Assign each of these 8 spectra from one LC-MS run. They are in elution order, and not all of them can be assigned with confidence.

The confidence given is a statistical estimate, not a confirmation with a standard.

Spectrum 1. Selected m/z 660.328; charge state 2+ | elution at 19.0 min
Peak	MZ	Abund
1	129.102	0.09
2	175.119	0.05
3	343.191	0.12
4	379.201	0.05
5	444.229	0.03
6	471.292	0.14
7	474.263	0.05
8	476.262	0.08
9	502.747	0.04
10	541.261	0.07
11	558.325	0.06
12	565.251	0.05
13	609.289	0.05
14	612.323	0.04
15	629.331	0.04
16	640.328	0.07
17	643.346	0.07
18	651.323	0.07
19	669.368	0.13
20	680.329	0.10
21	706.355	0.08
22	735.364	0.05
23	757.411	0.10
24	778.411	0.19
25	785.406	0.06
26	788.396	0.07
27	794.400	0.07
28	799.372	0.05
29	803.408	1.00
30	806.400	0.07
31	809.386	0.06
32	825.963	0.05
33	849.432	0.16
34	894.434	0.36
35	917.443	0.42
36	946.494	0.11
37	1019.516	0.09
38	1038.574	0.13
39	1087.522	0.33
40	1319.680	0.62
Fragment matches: 379.201 y3 +TMK | 609.289 y5 +TE | 680.329 y6 +A | 894.434 y8 +DV | 541.261 b5 | 640.328 b6 +V | 129.102 y1-H2O | 794.400 b8-H2O | 651.323 p-H2O^2
Candidate: (-17.03)-QSVKDVATETMK
ID confidence: probable

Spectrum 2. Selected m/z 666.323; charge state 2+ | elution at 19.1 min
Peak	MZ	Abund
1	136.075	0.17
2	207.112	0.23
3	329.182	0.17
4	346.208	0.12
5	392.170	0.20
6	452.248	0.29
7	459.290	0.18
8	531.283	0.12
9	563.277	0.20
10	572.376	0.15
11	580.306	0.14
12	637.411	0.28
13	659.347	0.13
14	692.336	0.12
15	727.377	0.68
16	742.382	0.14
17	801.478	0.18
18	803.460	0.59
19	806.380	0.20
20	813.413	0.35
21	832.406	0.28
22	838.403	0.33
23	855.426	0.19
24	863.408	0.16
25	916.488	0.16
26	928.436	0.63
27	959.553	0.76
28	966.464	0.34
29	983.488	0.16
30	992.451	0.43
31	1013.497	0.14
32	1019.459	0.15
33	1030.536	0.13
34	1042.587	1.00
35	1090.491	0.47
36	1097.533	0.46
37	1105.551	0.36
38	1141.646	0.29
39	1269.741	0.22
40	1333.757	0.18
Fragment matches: 452.248 y4 | 580.306 y5 +Q | 727.377 y6 +F | 855.426 y7 +Q | 983.488 y8 +Q | 1097.533 y9 +N | 563.277 y5-NH3 | 838.403 y7-NH3 | 966.464 y8-NH3 | 207.112 a2 | 136.075 immonium Y
Candidate: AYNQQFQGTFK
ID confidence: secure

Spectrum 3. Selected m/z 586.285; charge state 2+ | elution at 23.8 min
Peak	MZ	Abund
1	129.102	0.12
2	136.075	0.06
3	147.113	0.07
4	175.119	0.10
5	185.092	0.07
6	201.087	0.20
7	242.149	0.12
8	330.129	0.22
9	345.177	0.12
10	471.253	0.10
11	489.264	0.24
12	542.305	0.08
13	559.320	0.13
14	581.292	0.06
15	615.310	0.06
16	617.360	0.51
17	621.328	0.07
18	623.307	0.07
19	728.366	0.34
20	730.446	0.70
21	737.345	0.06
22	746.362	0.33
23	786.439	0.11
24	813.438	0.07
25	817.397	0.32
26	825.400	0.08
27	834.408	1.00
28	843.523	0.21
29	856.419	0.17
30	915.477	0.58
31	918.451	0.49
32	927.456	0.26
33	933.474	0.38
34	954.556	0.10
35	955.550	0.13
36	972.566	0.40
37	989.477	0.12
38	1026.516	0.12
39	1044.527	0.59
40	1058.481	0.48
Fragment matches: 147.113 y1 +K | 581.292 y5 | 728.366 y6 +F | 1058.481 y10 | 129.102 y1-H2O | 136.075 immonium Y
Candidate: IGSGEFGDVYK
ID confidence: probable

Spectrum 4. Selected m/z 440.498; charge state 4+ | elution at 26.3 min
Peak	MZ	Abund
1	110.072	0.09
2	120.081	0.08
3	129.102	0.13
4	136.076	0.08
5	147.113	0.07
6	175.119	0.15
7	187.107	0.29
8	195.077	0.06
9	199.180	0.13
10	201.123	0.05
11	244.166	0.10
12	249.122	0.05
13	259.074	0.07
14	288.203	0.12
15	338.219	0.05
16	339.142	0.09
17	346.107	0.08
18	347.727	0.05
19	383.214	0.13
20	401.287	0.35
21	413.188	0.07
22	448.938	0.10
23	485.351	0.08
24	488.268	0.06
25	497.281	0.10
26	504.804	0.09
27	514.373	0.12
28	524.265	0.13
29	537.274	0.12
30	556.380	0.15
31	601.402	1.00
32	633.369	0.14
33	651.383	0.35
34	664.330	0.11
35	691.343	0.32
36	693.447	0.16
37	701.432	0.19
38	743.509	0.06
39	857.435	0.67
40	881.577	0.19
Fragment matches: 147.113 y1 +K | 244.166 y2 +P | 556.380 y5 +ALK | 693.447 y6 +H | 504.804 y9^2 +LAM | 129.102 y1-H2O | 187.107 a2 | 110.072 immonium H
Candidate: DVSNHVVLAMHALKPK
ID confidence: probable

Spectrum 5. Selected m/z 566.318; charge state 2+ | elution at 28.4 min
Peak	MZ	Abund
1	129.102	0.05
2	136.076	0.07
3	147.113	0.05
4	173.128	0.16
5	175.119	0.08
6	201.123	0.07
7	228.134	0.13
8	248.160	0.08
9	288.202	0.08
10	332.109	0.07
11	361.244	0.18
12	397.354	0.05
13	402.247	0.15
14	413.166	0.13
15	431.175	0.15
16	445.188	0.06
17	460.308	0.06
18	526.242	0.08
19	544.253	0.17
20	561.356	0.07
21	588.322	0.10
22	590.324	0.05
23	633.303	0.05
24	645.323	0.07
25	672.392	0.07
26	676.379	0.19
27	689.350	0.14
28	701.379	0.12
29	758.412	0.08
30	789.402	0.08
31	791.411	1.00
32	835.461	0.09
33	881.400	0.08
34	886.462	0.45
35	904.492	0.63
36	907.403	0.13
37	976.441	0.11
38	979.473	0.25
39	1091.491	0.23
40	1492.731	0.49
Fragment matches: 147.113 y1 +K | 248.160 y2 +T | 361.244 y3 +I | 460.308 y4 +V | 561.356 y5 +T | 676.379 y6 +D | 791.411 y7 +D | 904.492 y8 +I | 228.134 b3 +GGI | 129.102 y1-H2O | 332.109 internal DDT | 431.175 internal DDTV | 445.188 internal IDDT
Candidate: GGIIDDTVITK
ID confidence: secure

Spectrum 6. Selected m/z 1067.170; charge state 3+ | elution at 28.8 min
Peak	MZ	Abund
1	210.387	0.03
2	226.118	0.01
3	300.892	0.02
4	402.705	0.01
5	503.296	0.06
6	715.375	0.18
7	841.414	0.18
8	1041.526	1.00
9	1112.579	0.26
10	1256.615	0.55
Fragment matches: 503.296 y5 | 715.375 y7 +PD | 1041.526 y10 +PQT | 1112.579 y11 +A | 1256.615 y13 +GS | 226.118 internal PQ
Candidate: YPFKPDTPPEGGSGGGGAAAEGSAPQTPDLSGAR
ID confidence: uncertain

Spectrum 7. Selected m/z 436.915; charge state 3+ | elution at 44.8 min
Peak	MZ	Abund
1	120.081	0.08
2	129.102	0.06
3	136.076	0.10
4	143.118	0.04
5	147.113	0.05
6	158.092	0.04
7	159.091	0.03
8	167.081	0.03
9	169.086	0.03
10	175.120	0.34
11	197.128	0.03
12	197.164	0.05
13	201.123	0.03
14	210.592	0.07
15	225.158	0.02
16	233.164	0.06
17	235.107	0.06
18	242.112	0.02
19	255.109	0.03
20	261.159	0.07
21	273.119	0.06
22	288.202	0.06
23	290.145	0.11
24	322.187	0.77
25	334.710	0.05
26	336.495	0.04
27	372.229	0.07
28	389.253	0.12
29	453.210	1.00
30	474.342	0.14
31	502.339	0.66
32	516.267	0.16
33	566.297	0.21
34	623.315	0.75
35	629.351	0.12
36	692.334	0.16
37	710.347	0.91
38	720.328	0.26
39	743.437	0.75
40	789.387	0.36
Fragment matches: 175.120 y1 +R | 290.145 y2 +D | 453.210 y3 +Y | 566.297 y4 +L | 623.315 y5 +G | 710.347 y6 +S | 389.253 b3 +KLF | 502.339 b4 +L | 743.437 b7 +PSG | 372.229 b7^2 | 158.092 y1-NH3 | 273.119 y2-NH3 | 692.334 y6-H2O | 789.387 y7-H2O | 225.158 b2-NH3 | 334.710 b6-H2O^2 | 474.342 a4 | 233.164 internal LF-CO | 242.112 internal PSG | 261.159 internal LF | 120.081 immonium F | 136.076 immonium Y
Candidate: KLFLPSGLYDR
ID confidence: secure

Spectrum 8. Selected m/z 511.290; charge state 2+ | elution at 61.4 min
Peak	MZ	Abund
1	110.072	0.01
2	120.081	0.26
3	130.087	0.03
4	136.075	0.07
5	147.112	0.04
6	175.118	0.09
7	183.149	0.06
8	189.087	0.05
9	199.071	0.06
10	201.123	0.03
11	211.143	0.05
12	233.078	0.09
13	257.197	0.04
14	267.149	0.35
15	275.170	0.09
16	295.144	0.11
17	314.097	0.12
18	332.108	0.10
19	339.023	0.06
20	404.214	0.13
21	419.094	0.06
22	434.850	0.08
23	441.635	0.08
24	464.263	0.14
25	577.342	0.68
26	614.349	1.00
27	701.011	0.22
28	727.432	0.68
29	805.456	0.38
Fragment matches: 147.112 y1 +K | 275.170 y3 +GA | 404.214 y4 +E | 614.349 y6 +PL | 727.432 y7 +L | 295.144 b2 +FF | 130.087 y1-NH3 | 201.123 y2-NH3 | 267.149 a2 | 183.149 internal LP-CO | 211.143 internal LP | 120.081 immonium F
Candidate: FFLPLEGAK
ID confidence: secure
Likely co-fragmented peptide: DTDILAAFR, 2+, precursor 511.27. Ions: 175.118 y1 | 332.108 b3 | 464.263 y4 | 577.342 y5 | 805.456 y7

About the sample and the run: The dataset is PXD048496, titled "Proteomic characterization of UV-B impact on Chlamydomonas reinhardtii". In terms of species, the sample is from Chlamydomonas reinhardtii. Experimental condition: material: cells, membrane-enriched pellet; treatment: control (UV-B blocked); time: 16 h; medium: High Salt Medium. Protease: trypsin. Mass spectrometer used: Q Exactive HF.